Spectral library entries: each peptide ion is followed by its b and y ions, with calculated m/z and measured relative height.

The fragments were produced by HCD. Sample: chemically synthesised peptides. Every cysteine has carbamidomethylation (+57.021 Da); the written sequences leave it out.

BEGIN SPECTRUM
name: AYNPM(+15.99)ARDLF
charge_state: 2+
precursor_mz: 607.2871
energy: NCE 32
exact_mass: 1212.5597
[166.086,160] "y1"
[235.108,460] "b2"
[279.170,20] "y2"
[349.151,100] "b3"
[433.215,750] "y7(2+)"
[490.237,40] "y8(2+)"
[550.298,60] "y4"
[621.336,230] "y5"
[768.371,140] "y6"
[865.424,1000] "y7"
[935.404,40] "b8"
[979.467,280] "y8"
[1048.488,20] "b9"
END SPECTRUM

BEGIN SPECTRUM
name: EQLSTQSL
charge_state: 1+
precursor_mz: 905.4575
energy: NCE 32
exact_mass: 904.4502
[132.102,90] "y1"
[219.134,60] "y2"
[258.108,1000] "b2"
[347.193,150] "y3"
[371.193,360] "b3"
[448.240,70] "y4"
[458.225,90] "b4"
[535.272,40] "y5"
[559.272,70] "b5"
[648.356,40] "y6"
[687.331,40] "b6"
[774.363,20] "b7"
END SPECTRUM

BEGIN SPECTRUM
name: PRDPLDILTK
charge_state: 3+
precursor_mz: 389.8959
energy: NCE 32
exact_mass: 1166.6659
[147.113,220] "y1"
[185.098,360] "b3(2+)"
[233.624,180] "b4(2+)"
[237.668,20] "y4(2+)"
[248.160,570] "y2"
[254.161,210] "b2"
[347.680,110] "b6(2+)"
[361.245,410] "y3"
[369.188,1000] "b3"
[466.241,680] "b4"
[474.329,160] "y4"
[579.325,110] "b5"
[589.356,390] "y5"
[694.352,480] "b6"
[702.440,20] "y6"
[799.492,20] "y7"
[807.436,70] "b7"
END SPECTRUM

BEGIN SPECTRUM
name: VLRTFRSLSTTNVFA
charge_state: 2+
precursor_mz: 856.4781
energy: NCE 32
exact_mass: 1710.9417
[213.160,140] "b2"
[237.123,450] "y2"
[369.261,220] "b3"
[430.759,80] "b7(2+)"
[470.309,40] "b4"
[487.301,70] "b8(2+)"
[530.817,80] "b9(2+)"
[581.341,80] "b10(2+)"
[631.864,120] "b11(2+)"
[688.886,1000] "b12(2+)"
[738.420,700] "b13(2+)"
[750.402,130] "y13(2+)"
[773.478,110] "b6"
[806.944,70] "y14(2+)"
[811.954,720] "b14(2+)"
[1242.648,60] "y11"
[1343.695,190] "y12"
END SPECTRUM

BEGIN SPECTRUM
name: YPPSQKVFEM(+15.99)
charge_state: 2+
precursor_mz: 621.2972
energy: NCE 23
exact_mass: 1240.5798
[166.053,70] "y1"
[261.123,390] "b2"
[295.096,30] "y2"
[358.176,10] "b3"
[442.164,40] "y3"
[445.208,10] "b4"
[491.239,250] "y8(2+)"
[538.774,20] "b9(2+)"
[539.766,940] "y9(2+)"
[573.267,20] "b5"
[669.328,20] "y5"
[701.362,10] "b6"
[797.386,20] "y6"
[800.430,30] "b7"
[884.418,40] "y7"
[947.499,40] "b8"
[981.471,1000] "y8"
[1076.541,60] "b9"
END SPECTRUM

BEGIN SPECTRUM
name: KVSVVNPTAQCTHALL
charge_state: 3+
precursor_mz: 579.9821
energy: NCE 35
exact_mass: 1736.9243
[132.102,421] "y1"
[228.171,158] "b2"
[245.186,118] "y2"
[257.173,26] "b5(2+)"
[314.195,79] "b6(2+)"
[315.203,79] "b3"
[362.721,39] "b7(2+)"
[413.245,53] "b8(2+)"
[414.271,474] "b4"
[421.713,26] "y7(2+)"
[448.764,13] "b9(2+)"
[453.282,263] "y4"
[457.232,26] "y8(2+)"
[513.340,540] "b5"
[554.330,132] "y5"
[556.282,132] "y10(2+)"
[627.382,1000] "b6"
[711.862,79] "b13(2+)"
[714.360,211] "y6"
[747.380,66] "b14(2+)"
[842.419,132] "y7"
[896.520,26] "b9"
[913.456,355] "y8"
[1014.504,66] "y9"
[1111.556,39] "y10"
END SPECTRUM

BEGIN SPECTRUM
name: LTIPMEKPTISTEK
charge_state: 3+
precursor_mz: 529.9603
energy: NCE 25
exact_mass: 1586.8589
[215.139,100] "b2"
[582.302,30] "y10(2+)"
[630.829,1000] "y11(2+)"
[678.367,10] "y6"
[687.371,200] "y12(2+)"
[737.895,70] "y13(2+)"
[775.420,50] "y7"
[903.515,10] "y8"
[1032.557,20] "y9"
END SPECTRUM

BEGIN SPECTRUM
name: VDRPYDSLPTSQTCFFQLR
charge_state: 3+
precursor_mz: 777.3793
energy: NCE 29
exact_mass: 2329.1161
[175.119,120] "y1"
[288.203,100] "y2"
[371.204,30] "b3"
[416.262,100] "y3"
[473.735,20] "b8(2+)"
[486.242,20] "y7(2+)"
[563.330,180] "y4"
[593.787,20] "y9(2+)"
[692.838,290] "y11(2+)"
[710.398,250] "y5"
[730.854,20] "b13(2+)"
[746.347,140] "b6"
[833.379,370] "b7"
[870.429,420] "y6"
[946.463,1000] "b8"
[971.477,550] "y7"
[1099.535,160] "y8"
[1144.563,110] "b10"
[1186.567,220] "y9"
[1231.595,60] "b11"
[1287.615,110] "y10"
[1359.654,30] "b12"
[1384.668,150] "y11"
END SPECTRUM

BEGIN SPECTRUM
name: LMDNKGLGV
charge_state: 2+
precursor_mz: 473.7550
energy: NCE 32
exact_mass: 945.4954
[118.086,230] "y1"
[175.108,210] "y2"
[245.132,140] "b2"
[345.213,10] "y4"
[360.159,20] "b3"
[417.213,20] "y8(2+)"
[473.308,760] "y5"
[587.351,270] "y6"
[659.318,260] "b6"
[702.378,1000] "y7"
[772.402,60] "b7"
[829.424,50] "b8"
[833.419,550] "y8"
END SPECTRUM